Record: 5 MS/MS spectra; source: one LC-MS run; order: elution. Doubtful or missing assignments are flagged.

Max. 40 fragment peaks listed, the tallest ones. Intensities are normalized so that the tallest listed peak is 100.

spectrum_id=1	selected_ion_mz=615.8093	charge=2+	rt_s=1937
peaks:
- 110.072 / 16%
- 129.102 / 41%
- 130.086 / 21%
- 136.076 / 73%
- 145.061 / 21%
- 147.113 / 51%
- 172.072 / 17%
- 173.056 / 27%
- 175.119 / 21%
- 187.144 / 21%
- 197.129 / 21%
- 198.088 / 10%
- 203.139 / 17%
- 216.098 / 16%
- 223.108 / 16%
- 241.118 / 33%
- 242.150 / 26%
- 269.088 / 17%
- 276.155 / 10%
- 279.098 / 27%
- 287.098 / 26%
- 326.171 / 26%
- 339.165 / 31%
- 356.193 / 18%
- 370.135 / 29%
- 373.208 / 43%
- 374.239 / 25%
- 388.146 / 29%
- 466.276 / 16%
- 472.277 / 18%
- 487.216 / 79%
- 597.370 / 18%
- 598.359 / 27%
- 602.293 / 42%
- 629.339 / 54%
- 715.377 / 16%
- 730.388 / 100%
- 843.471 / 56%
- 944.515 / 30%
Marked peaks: 730.388 [y5], 136.076 [immonium Y], 843.471 [y6], 629.339 [y4], 147.113 [y1], 129.102 [y1-H2O], 944.515 [y7], 370.135 [b4-H2O], 388.146 [b4], 173.056 [b2], 287.098 [b3], 145.061 [a2], 130.086 [y1-NH3], 269.088 [b3-H2O], 172.072 [internal GN], 216.098 [internal NT], 466.276 [y3], 198.088 [internal NT-H2O]
Peptide: DGNTLTYYRK (confident)

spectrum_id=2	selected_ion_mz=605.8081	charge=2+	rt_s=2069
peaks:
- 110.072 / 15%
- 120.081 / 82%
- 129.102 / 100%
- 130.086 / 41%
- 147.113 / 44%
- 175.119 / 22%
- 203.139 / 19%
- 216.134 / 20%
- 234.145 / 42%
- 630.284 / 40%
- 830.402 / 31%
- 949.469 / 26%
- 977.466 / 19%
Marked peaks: 129.102 [a1], 120.081 [immonium F], 147.113 [y1], 234.145 [y2], 130.086 [y1-NH3], 630.284 [b5], 830.402 [b7], 949.469 [a8], 216.134 [y2-H2O], 977.466 [b8]
Peptide: [Carbamidomethyl]-VDRSDLSFSK (doubtful)

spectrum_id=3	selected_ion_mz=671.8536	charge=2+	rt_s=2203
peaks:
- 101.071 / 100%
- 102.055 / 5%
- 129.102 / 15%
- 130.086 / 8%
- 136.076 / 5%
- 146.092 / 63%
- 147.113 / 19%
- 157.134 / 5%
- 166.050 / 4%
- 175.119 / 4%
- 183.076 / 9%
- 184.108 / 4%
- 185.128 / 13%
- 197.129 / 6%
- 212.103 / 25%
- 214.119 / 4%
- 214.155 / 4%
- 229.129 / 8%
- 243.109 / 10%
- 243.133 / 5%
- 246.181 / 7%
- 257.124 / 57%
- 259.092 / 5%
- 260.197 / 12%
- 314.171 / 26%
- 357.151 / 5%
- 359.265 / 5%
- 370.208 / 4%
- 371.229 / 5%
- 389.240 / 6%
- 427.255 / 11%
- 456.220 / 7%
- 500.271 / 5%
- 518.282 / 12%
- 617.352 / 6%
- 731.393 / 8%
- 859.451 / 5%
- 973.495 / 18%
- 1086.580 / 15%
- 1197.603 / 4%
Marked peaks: 101.071 [a1], 257.124 [b2], 147.113 [y1], 973.495 [y8], 129.102 [y1-H2O], 1086.580 [y9], 518.282 [y4], 260.197 [y2], 243.109 [internal NQ], 130.086 [y1-NH3], 229.129 [a2], 731.393 [y6], 456.220 [internal NQNV], 617.352 [y5], 389.240 [y3], 357.151 [internal NQN], 859.451 [y7], 102.055 [immonium E], 243.133 [internal EL], 371.229 [y3-H2O], 259.092 [internal EE], 500.271 [y4-H2O], 370.208 [b3], 1197.603 [y10-NH3], 214.119 [internal NV]
Peptide: [Carbamidomethyl]-AQINQNVEELK (leaning)

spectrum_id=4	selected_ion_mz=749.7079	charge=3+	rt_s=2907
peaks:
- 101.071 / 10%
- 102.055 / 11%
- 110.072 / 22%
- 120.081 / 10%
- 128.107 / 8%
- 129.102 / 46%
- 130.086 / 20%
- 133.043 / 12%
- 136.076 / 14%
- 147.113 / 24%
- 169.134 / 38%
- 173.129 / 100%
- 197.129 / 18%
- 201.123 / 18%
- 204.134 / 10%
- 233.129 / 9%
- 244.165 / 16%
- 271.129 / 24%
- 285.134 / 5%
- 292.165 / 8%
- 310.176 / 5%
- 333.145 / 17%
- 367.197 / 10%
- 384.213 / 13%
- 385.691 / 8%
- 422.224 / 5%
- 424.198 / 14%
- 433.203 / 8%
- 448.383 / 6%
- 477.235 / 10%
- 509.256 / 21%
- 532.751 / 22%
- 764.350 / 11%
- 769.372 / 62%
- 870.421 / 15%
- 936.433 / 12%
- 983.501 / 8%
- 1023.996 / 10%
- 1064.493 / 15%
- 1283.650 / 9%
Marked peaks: 173.129 [a2], 769.372 [y7], 129.102 [y1-H2O], 169.134 [internal PV-CO], 147.113 [y1], 110.072 [immonium H], 509.256 [y5], 130.086 [y1-NH3], 197.129 [internal PV], 201.123 [b2], 870.421 [y8], 136.076 [immonium Y], 424.198 [b9-H2O²⁺], 133.043 [immonium C(cam)], 101.071 [immonium Q], 1023.996 [y20²⁺], 1283.650 [y12], 983.501 [y9], 433.203 [b9²⁺], 422.224 [y4]
Peptide: SIPVC[Carbamidomethyl]GGHGVTAQLTPYSSSTK (fairly confident)
Specificity: one end was not made by the enzyme

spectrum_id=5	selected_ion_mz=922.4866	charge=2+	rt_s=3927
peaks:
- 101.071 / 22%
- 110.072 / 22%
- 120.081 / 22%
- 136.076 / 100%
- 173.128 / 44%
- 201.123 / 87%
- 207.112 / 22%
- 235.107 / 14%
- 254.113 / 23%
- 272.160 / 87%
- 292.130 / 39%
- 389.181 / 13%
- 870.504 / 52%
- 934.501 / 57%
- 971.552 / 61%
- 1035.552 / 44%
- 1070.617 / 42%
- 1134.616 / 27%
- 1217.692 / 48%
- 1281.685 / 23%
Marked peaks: 136.076 [immonium Y], 201.123 [b2], 272.160 [b3], 971.552 [y9-CH4SO], 934.501 [y8], 870.504 [y8-CH4SO], 1217.692 [y11-CH4SO], 1035.552 [y9], 173.128 [a2], 1070.617 [y10-CH4SO], 292.130 [internal YQ], 1134.616 [y10], 1281.685 [y11], 101.071 [immonium Q], 207.112 [internal AY-CO], 120.081 [immonium F], 235.107 [internal AY]
Peptide: SLAYQFVTPLTSM[Oxidation]TIR (leaning) / SLAYQFVTP[Oxidation]LTSMTIR (doubtful)
These differ only in where the modification sits.

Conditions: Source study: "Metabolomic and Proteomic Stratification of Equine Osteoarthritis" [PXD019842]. Sample organism: Equus caballus. Conditions of this sample: material: synovial fluid; extract: ProteoMiner depleted. Proteins were cut into peptides with trypsin. Data acquired on Q Exactive.